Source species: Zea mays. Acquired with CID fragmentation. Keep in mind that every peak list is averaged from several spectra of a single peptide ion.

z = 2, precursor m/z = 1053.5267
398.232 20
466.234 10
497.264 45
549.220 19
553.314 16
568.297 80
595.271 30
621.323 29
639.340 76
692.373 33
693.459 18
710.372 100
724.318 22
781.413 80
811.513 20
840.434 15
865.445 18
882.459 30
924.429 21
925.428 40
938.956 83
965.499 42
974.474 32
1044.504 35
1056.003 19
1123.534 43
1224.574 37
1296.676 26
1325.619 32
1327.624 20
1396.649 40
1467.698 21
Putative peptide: SAAPVAAAAATTAQSLEESFGR
Match confidence: 0.99
Other candidates: -
PTMs: none; Calculated monoisotopic mass: 2105.0389 Da; Bond coverage: 13 of 21
Peak assignments: b9 = 710.372, y19++ = 938.956, b10 = 781.413, b7 = 568.297, b8 = 639.340, b6 = 497.264, y10 = 1123.534, b12-H2O = 965.499, y13 = 1396.649, y11 = 1224.574, prec-H2O++ = 1044.504, b9-H2O = 692.373, y12 = 1325.619, y20++ = 974.474, y5 = 595.271, b11 = 882.459, b8-H2O = 621.323, y6 = 724.318, y8 = 924.429, y14 = 1467.698, y4 = 466.234